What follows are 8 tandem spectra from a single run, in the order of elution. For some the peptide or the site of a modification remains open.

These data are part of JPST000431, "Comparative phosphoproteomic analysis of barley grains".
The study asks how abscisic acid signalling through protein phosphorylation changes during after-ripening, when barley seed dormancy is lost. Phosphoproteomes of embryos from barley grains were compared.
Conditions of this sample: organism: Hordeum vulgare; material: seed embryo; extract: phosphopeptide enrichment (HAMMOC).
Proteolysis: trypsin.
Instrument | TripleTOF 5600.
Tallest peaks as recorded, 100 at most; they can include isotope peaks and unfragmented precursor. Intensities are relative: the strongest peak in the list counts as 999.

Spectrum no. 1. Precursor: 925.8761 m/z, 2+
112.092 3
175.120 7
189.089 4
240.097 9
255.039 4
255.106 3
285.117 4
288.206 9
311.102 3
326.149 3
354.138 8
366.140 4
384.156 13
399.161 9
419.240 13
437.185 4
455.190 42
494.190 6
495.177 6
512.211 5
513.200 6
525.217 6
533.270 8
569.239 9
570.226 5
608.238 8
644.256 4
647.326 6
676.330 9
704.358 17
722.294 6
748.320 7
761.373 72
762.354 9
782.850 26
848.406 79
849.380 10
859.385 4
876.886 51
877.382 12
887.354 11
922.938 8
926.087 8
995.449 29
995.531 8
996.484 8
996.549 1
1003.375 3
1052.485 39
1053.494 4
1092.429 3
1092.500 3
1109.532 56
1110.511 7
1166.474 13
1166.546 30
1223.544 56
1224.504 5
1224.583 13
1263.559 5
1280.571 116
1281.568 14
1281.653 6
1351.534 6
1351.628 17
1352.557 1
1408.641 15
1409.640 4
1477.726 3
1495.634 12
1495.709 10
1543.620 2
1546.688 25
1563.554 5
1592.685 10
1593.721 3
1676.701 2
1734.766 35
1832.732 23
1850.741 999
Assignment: TSS[Phospho]SGAGGGGGFSGGNNMLR
ID confidence: 0.45
Not ruled out: TSSS[Phospho]GAGGGGGFSGGNNMLR (confidence 0.40); TS[Phospho]SSGAGGGGGFSGGNNMLR (confidence 0.05)
Localization is not certain.
Identified fragments under the best match: y1 = 175.120 | y2 = 288.206 | y3 = 419.240 | y5 = 647.326 | y6 = 704.358 | y7 = 761.373 | y8 = 848.406 | y10 = 1052.485 | y11 = 1109.532 | y12 = 1166.546 | y13 = 1223.544 | y14 = 1280.571 | y15 = 1351.628 | y16 = 1408.641 | b2 = 189.089 | b18 = 1563.554 | y11-NH3 = 1092.500 | y14-NH3 = 1263.559 | y18-H3PO4++ = 782.850 | b9-H3PO4 = 644.256 | precursor-H3PO4++ = 876.886 | precursor = 1850.741 | precursor-H3PO4++ isotope = 877.382 | y10 isotope = 1053.494 | y14 isotope = 1281.568 | y16 isotope = 1409.640

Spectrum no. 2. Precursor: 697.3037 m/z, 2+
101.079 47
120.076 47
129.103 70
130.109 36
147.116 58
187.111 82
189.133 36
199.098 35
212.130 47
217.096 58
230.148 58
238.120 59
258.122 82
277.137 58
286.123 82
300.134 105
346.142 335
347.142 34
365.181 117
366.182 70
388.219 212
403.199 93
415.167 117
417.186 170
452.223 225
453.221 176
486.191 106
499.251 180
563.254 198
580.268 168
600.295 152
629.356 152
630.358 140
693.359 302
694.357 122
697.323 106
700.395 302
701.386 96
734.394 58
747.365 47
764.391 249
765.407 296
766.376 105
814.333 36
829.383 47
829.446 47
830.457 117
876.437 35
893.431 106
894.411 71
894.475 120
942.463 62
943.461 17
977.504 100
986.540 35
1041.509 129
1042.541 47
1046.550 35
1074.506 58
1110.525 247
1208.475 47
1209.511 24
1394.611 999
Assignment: VSS[Phospho]FEALQSAM[Oxidation]K
ID confidence: 0.85
Not ruled out: VS[Phospho]SFEALQSAM[Oxidation]K (confidence 0.15)
Localization is not certain.
Mass error: -4.9 ppm
Intensity explained: 33%
Order not shown by the fragments: V1-S2, S3-F4, A10-K12
Identified fragments under the best match: y3 = 365.181 | y4 = 452.223 | y5 = 580.268 | y6 = 693.359 | y7 = 764.391 | y8 = 893.431 | b2 = 187.111 | b7 = 814.333 | y1-H2O = 129.103 | y2-CH4SO = 230.148 | y4-CH4SO = 388.219 | y5-NH3 = 563.254 | y6-CH4SO = 629.356 | y7-CH4SO = 700.395 | y7-NH3 = 747.365 | b4-H3PO4 = 403.199 | y6 isotope = 694.357

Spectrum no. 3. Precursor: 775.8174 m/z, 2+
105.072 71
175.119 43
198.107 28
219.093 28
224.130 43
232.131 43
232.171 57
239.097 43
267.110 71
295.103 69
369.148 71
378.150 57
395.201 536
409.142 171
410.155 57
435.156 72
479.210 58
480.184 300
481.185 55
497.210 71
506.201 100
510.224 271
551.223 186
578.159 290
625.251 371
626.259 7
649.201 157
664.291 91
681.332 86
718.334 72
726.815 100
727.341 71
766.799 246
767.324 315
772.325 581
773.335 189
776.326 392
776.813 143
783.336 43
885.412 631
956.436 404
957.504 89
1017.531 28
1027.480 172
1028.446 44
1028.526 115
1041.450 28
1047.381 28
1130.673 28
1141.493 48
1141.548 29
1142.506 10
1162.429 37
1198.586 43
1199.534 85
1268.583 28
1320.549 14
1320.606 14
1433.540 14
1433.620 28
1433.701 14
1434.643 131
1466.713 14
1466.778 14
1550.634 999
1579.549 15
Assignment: QGS[Phospho]GNAALFDDYGR
ID confidence: 0.99
Mass error: +0.3 ppm
Intensity explained: 48%
Order not shown by the fragments: Q1-G4, Y12-G13
Identified fragments: y1 = 175.119 | y3 = 395.201 | y4 = 510.224 | y5 = 625.251 | y6 = 772.325 | y7 = 885.412 | y8 = 956.436 | y9 = 1027.480 | y10 = 1141.548 | b6-H3PO4 = 497.210 | b6-NH3 = 578.159 | b7-NH3 = 649.201 | b8-H3PO4 = 681.332 | precursor-H3PO4++ = 726.815 | precursor-H2O++ = 766.799 | y5 isotope = 626.259 | y6 isotope = 773.335

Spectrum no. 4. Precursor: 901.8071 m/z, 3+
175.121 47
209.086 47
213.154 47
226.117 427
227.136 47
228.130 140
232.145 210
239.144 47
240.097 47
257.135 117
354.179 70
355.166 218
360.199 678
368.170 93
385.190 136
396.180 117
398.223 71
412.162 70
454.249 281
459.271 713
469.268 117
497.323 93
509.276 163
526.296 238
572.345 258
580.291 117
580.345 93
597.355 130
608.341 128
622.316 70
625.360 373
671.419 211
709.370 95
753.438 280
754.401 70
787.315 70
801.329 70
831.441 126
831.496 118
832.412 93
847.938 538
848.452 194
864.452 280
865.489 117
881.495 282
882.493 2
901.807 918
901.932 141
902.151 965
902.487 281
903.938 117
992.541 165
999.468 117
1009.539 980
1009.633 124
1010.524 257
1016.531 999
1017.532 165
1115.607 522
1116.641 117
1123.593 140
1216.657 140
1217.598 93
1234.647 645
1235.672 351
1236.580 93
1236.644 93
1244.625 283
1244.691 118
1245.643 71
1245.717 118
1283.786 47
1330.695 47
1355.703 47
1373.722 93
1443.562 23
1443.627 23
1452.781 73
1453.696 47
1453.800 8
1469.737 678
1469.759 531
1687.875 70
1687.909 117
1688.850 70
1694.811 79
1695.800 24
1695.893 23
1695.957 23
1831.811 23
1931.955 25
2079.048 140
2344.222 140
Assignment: QGVQIVQQQPQPQEVGQC[Carbamidomethyl]VLVQGR
ID confidence: 0.99
Mass error: +2.7 ppm
Intensity explained: 58%
Order not shown by the fragments: Q1-I5, P10-Q11, P12-Q13, G16-Q17
Identified fragments: y1 = 175.121 | y2 = 232.145 | y3 = 360.199 | y4 = 459.271 | y5 = 572.345 | y6 = 671.419 | y7 = 831.441 | y9 = 1016.531 | y10 = 1115.607 | y11 = 1244.625 | y13 = 1469.759 | y15++ = 847.938 | y18 = 2079.048 | b5 = 526.296 | b6 = 625.360 | b7 = 753.438 | b8 = 881.495 | b9 = 1009.539 | b11 = 1234.647 | b15 = 1687.875 | b21 = 2344.222 | b4-NH3 = 396.180 | b5-NH3 = 509.276 | b6-NH3 = 608.341 | b8-NH3 = 864.452 | b11-H2O = 1216.657 | precursor+++ = 901.807 | int QP = 226.117 | int QQP = 354.179 | b8 isotope = 882.493 | y9 isotope = 1017.532

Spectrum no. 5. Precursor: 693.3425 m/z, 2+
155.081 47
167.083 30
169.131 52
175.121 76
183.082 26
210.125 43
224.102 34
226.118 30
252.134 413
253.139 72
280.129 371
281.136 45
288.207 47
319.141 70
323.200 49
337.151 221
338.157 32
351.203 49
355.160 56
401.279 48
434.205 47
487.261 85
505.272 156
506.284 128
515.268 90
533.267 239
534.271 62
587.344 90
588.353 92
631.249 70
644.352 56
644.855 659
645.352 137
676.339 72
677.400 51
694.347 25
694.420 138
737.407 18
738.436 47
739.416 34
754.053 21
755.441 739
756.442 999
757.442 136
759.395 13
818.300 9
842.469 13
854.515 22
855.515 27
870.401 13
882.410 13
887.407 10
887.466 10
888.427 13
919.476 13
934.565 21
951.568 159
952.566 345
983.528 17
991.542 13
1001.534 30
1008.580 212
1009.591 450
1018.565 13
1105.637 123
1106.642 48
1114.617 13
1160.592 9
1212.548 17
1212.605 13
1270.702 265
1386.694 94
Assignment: [Acetyl]-AS[Phospho]PGPVPAGELLR
ID confidence: 0.99
Mass error: -3.4 ppm
Intensity explained: 41%
Order not shown by the fragments: A1-S2, P7-A8, G9-L11
Identified fragments: y1 = 175.121 | y2 = 288.207 | y5 = 587.344 | y7 = 755.441 | y8 = 854.515 | y9 = 951.568 | y10 = 1008.580 | y11 = 1105.637 | b6 = 631.249 | y10-NH3 = 991.542 | b3-H3PO4 = 280.129 | b4-H3PO4 = 337.151 | b5-H3PO4 = 434.205 | b6-H3PO4 = 533.267 | precursor-H3PO4++ = 644.352 | int PAG = 226.118 | int PGP = 252.134 | int PGPV = 351.203 | int PAGE = 355.160 | int PGP isotope = 253.139 | b4-H3PO4 isotope = 338.157 | b6-H3PO4 isotope = 534.271 | y11 isotope = 1106.642

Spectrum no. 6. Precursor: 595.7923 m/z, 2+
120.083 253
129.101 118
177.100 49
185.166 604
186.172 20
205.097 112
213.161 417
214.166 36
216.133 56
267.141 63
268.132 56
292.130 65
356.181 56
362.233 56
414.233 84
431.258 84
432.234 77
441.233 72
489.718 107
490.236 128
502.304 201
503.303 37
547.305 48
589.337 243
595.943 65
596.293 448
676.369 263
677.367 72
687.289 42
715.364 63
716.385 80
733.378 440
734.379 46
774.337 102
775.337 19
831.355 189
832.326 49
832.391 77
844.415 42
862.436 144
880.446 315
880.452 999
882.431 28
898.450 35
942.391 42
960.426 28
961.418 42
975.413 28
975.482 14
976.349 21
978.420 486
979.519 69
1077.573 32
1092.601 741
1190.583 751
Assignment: LVFGSSAS[Phospho]SKK
ID confidence: 0.85
Not ruled out: LVFGSSASS[Phospho]KK (confidence 0.10)
Localization is not certain.
Mass error: -3.7 ppm
Intensity explained: 68%
Order not shown by the fragments: L1-V2, S5-S8, S9-K11
Identified fragments under the best match: y3 = 362.233 | y7 = 774.337 | y8 = 831.355 | y9 = 978.420 | y9++ = 489.718 | b2 = 213.161 | y1-H2O = 129.101 | y4-H3PO4 = 431.258 | y5-H3PO4 = 502.304 | y5-NH3++ = 292.130 | y6-H3PO4 = 589.337 | y7-H3PO4 = 676.369 | y8-H3PO4 = 733.378 | y9-H3PO4 = 880.452 | y9-H2O = 960.426 | y9-NH3 = 961.418 | y10-H3PO4 = 979.519 | a2 = 185.166 | precursor = 1190.583 | int FG-CO = 177.100 | int FG = 205.097 | int SK = 216.133 | immonium F = 120.083 | a2 isotope = 186.172 | b2 isotope = 214.166 | y5-H3PO4 isotope = 503.303 | y7-H3PO4 isotope = 677.367 | y8-H3PO4 isotope = 734.379 | y7 isotope = 775.337

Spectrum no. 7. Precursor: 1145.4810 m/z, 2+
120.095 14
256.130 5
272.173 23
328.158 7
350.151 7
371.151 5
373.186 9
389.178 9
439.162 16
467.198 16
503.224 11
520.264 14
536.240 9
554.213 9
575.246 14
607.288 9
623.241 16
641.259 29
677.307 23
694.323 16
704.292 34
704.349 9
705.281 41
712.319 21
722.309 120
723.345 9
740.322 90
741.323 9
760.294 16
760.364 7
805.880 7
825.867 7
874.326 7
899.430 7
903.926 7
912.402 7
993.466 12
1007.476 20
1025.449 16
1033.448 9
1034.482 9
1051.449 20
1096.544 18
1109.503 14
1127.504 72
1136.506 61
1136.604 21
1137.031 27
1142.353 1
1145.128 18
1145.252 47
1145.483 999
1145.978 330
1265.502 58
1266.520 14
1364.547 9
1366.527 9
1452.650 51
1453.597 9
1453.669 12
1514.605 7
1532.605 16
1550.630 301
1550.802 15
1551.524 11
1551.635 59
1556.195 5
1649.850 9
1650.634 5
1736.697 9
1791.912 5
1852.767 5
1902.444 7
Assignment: GFFDSSVPSTPMYNSSFS[Phospho]PR
ID confidence: 0.85
Not ruled out: anything else (confidence 0.15)
Mass error: +1.1 ppm
Intensity explained: 74%
Order not shown by the fragments: G1-D4, P11-N14, S15-F17, P19-R20
Identified fragments: y2 = 272.173 | y3 = 439.162 | y6 = 760.294 | y10 = 1265.502 | y11 = 1366.527 | y12 = 1453.597 | y13 = 1550.630 | y16++ = 912.402 | b4 = 467.198 | b5 = 554.213 | b6 = 641.259 | b7 = 740.322 | b10 = 1025.449 | y13-H3PO4 = 1452.650 | y13-H2O = 1532.605 | b6-H2O = 623.241 | b7-H2O = 722.309 | precursor++ = 1145.483 | b7 isotope = 741.323 | precursor++ isotope = 1145.978 | y13 isotope = 1551.635

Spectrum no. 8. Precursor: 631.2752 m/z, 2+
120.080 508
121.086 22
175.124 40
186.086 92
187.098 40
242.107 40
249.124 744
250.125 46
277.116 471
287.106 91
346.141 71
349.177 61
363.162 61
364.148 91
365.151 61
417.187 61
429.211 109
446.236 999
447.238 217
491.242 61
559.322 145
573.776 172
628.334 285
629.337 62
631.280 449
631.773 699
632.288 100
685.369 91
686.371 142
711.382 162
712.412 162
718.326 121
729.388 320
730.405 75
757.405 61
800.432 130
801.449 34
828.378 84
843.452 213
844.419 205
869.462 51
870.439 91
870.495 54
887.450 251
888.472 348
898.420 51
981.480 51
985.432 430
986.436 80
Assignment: FESATS[Phospho]LPSSR
ID confidence: 0.90
Not ruled out: FESAT[Phospho]SLPSSR (confidence 0.05)
Localization is not certain.
Mass error: -2.3 ppm
Intensity explained: 58%
Order not shown by the fragments: F1-E2, A4-S6, S9-R11
Identified fragments under the best match: y3 = 349.177 | y4 = 446.236 | y5 = 559.322 | y8 = 898.420 | y9 = 985.432 | b2 = 277.116 | b3 = 364.148 | y4-NH3 = 429.211 | y6-H3PO4 = 628.334 | y7-H3PO4 = 729.388 | y8-H3PO4 = 800.432 | y9-H3PO4 = 887.450 | b3-H2O = 346.141 | b7-H3PO4 = 718.326 | a2 = 249.124 | immonium F = 120.080 | a2 isotope = 250.125 | y4 isotope = 447.238 | y6-H3PO4 isotope = 629.337 | y9 isotope = 986.436